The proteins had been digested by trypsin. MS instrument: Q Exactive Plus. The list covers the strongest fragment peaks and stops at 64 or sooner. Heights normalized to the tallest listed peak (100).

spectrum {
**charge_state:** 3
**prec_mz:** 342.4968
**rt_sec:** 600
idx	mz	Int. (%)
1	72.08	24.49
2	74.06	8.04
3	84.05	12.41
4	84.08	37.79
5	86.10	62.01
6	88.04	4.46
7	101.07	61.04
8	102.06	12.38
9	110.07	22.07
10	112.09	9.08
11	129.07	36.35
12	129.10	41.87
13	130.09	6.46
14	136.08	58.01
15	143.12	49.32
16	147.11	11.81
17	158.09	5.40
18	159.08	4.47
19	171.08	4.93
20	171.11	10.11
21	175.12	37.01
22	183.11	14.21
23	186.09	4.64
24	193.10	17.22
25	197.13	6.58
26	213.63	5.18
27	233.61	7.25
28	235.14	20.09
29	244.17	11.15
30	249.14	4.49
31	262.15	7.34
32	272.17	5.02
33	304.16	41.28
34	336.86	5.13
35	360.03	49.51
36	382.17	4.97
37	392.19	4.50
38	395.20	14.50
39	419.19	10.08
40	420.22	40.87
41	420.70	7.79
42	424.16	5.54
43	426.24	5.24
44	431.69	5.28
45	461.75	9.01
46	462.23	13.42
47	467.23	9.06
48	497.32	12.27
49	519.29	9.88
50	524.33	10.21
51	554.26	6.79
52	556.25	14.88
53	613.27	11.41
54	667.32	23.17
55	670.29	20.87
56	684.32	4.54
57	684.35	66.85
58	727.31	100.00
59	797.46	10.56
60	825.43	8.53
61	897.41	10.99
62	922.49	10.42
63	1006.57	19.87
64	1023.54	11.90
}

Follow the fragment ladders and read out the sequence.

For precursor m/z 342.4968 and charge 3+: neutral mass 1024.469 Da.

Stepping through the y ions from the C-terminus, beginning from water plus a proton (19.018):
y1 175.12: +156.10 = R
y2 304.16: +129.04 = E
y3 419.19: +115.03 = D
y4 556.25: +137.06 = H
y5 613.27: +57.02 = G
y6 670.29: +57.02 = G
y7 727.31: +57.02 = G
y9 897.41: +170.10 = tentatively A + V, or G + L/I, order unknown
Final y -> MH+: 128.07 = tentatively Q, or A + G, order unknown

b series, read from the N-terminus, starting from a proton (1.007):
b? 129.07: +128.06 = tentatively Q, or A + G, order unknown
b? 186.09: +57.02 = G

From b 186.09, y 727.31 and the neutral mass: 113.08 = L/I

That gives (128.06 Da)GLGGGHDER; these steps do not settle the rest. Read L as L or I.

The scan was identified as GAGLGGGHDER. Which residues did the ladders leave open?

Gap 128.06 -> GA (128.059)
The peptide's calculated mass is 1024.469 Da.

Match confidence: 99%
Annotation:
ion	m/z
imm. E-H2O	84.05
imm. L/I	86.10
imm. D	88.04
a2	101.07
imm. E	102.06
imm. H	110.07
imm. R-NH3	112.09
b2	129.07
a3	158.09
y1	175.12
b3	186.09
y2	304.16
b6-H2O	395.20
y3	419.19
y8²⁺	420.70
y4	556.25
y5	613.27
y6	670.29
y7	727.31
y9	897.41